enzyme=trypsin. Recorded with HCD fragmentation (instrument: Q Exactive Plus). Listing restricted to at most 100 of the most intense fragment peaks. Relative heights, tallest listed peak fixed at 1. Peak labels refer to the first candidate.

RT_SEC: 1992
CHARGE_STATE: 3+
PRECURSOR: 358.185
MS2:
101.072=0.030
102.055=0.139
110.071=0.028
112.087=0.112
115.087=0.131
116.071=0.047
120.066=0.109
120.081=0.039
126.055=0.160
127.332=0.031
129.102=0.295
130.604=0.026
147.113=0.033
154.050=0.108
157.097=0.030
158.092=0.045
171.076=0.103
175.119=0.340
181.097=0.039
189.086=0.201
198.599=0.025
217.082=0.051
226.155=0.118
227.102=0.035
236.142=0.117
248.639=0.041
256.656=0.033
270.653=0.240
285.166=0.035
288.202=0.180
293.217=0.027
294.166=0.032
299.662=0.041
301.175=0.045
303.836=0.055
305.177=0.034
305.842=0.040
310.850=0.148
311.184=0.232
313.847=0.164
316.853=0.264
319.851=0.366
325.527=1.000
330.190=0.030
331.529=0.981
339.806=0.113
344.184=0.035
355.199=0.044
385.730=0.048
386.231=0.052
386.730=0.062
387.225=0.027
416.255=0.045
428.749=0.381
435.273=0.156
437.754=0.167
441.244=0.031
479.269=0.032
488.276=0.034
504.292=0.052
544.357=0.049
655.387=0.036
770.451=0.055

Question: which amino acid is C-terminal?
Arginine [R].

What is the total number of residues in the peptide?
8 residues.

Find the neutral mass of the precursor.
M = (m/z − 1.00728) × 3 = 1071.533 Da.

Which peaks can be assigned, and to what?
y1 at 175.119, y2 at 288.202, y3 at 435.273, b3^2 at 158.092, b4^2 at 236.142, y4-H3PO4 at 504.292, b5-H3PO4^2 at 270.653, b6-H3PO4^2 at 344.184, precursor-H3PO4^3 at 325.527, imm R-NH3 at 112.087, imm F at 120.081

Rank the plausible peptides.
TGRRS[Phospho]FLR [0.90]; or T[Phospho]GRRSFLR [0.10]
The fragments leave the site open.

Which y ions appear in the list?
y1, y2 and y3.